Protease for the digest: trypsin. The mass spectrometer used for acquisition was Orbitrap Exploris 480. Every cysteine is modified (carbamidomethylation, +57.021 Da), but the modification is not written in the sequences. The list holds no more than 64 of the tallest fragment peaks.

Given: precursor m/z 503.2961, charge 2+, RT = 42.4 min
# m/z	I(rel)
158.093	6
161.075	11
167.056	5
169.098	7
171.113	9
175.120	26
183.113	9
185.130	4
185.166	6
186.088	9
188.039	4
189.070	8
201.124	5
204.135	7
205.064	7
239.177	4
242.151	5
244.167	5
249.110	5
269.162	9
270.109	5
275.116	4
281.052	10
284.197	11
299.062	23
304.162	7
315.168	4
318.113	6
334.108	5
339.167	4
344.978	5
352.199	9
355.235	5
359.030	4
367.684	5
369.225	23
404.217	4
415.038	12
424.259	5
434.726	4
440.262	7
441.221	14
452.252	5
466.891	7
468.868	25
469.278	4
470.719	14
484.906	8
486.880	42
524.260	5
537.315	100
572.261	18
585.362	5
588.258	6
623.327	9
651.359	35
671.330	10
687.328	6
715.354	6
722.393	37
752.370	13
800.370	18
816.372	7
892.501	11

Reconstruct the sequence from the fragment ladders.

From precursor m/z 503.2961 and charge 2+, the neutral mass comes to 1004.578 Da.

y ladder as read from the C-terminus, with water plus a proton (19.018) as the base:
y1 175.120: +156.102 = R
y3 369.225: +194.105 = a mass that would fit P + P
y4 440.262: +71.037 = A
y5 537.315: +97.053 = P
y6 651.359: +114.044 = N
y7 722.393: +71.034 = A
y9 892.501: +170.108 = a mass that would fit A + V, or G + L/I
End of the y ladder to MH+: 113.08 = L/I

b series read N-terminus first; origin at a proton (1.007):
b2 171.113: +170.106 = a mass that would fit A + V, or G + L/I
b3 284.197: +113.084 = L/I
b4 355.235: +71.038 = A
b5 469.278: +114.043 = N

b 171.113 plus y 892.501 differs from the neutral mass plus two protons by 57.02 = G

What the steps support is LGLANPA<194.105>R; they leave the rest open. L is written for L/I.

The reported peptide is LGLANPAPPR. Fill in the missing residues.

PP accounts for the 194.105 gap (calc. 194.106).
Calculated mass 1004.577 Da; observed 1004.578 Da.

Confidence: confident
Fragment annotation: [(158.093, "y(1)-NH3"), (169.098, "internal PA"), (171.113, "b(2)"), (175.120, "y(1)"), (185.130, "internal LA"), (186.088, "internal AN"), (242.151, "internal GLA"), (269.162, "y(5) 2+"), (284.197, "b(3)"), (352.199, "y(3)-NH3"), (355.235, "b(4)"), (369.225, "y(3)"), (440.262, "y(4)"), (452.252, "b(5)-NH3"), (469.278, "b(5)"), (537.315, "y(5)"), (651.359, "y(6)"), (722.393, "y(7)"), (892.501, "y(9)")]